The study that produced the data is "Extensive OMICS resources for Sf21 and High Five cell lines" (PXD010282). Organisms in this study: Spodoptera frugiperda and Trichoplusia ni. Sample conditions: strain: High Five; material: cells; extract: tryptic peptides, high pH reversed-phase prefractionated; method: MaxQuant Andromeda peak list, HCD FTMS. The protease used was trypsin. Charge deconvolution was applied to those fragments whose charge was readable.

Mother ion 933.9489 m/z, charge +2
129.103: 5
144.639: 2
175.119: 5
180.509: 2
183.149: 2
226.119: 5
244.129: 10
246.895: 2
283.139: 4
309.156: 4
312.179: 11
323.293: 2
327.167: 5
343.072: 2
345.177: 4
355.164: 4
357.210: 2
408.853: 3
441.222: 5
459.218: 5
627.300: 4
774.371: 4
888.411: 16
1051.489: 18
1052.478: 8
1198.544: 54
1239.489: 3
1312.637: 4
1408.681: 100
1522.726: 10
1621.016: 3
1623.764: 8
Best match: DKTNPIFYNFWEHR
Match probability: 0.99
Modified residues: none
Calculated monoisotopic mass: 1865.8849 Da
Precursor error: -0.9 ppm
Intensity explained: 77%
Backbone bonds with an ion: 10 of 13
Neutral mass: 1865.883 Da
Order taken from the database: D1-K2, P5-I6, F7-Y8
Assignments: [(175.119, "y1"), (226.119, "b2-H2O"), (244.129, "b2"), (312.179, "y2"), (327.167, "b3-H2O"), (345.177, "b3"), (441.222, "y3"), (459.218, "b4"), (627.300, "y4"), (774.371, "y5"), (888.411, "y6"), (1198.544, "y8"), (1408.681, "y10"), (1522.726, "y11"), (1623.764, "y12")]